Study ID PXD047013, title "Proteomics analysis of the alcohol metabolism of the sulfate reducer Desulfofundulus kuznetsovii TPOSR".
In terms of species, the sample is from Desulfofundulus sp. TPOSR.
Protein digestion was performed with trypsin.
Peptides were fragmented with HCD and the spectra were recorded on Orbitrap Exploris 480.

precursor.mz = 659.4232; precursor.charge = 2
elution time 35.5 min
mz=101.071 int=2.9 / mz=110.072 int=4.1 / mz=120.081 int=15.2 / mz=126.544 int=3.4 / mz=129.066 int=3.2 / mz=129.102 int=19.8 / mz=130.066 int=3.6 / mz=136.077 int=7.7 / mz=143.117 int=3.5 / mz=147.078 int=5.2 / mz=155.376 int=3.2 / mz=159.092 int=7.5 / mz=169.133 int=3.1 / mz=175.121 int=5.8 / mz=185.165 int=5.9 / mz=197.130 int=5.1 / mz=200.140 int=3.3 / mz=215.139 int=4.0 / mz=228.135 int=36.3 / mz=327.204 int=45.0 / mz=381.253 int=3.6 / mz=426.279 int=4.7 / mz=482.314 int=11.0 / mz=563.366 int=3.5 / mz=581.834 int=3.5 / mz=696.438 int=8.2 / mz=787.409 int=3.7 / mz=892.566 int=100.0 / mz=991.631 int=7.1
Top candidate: LNVVPVTIPPLR
Est. probability: 0.99
Elemental formula: C62H108N16O15 | Error: +10.5 ppm | Explained intensity: 70% | Bonds covered: 6 of 11 | Source protein: HTH-type transcriptional regulatory protein TyrR (SAMN02745219_03249, A0A1M6LVB2) | Order not fixed by the main ion series: L1-N2, P5-V6, T7-I8, P9-L11
Fragment annotation: {"169.133": "int. VP-CO", "175.121": "y1", "197.130": "int. VP", "200.140": "a2", "215.139": "int. TI", "228.135": "b2", "327.204": "b3", "426.279": "b4", "482.314": "y4", "696.438": "y6", "892.566": "y8", "991.631": "y9"}